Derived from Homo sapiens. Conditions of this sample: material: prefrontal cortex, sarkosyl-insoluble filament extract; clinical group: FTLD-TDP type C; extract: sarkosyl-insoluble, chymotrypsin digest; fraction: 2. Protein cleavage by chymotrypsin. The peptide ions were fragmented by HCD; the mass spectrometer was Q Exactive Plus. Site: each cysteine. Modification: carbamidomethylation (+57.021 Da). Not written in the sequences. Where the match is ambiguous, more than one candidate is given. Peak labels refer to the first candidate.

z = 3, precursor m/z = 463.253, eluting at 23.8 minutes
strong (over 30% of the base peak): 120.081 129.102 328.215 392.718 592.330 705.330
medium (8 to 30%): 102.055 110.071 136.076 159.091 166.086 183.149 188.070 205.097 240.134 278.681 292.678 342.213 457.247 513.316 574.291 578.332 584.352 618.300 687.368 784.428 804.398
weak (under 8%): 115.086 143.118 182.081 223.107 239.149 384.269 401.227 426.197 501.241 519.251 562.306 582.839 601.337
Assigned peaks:
205.097  y1 +W
618.300  y5
705.330  y6 +S
804.398  y7 +V
384.269  b3 +VRK
513.316  b4 +E
584.352  b5 +A
292.678  b5^2
342.213  b6^2 +V
592.330  b11^2
239.149  b2-17
120.081  b2-17^2
457.247  precursor-18^3
102.055  imm E
159.091  imm W
Top candidate: VRKEAVSARGEW [0.99]
Formula: C60H98N20O18; Explained intensity: 42%; Protein match: MMS19 nucleotide excision repair protein homolog (MMS19, Q96T76); Location: 1011-1022; Observed mass: 1386.737 Da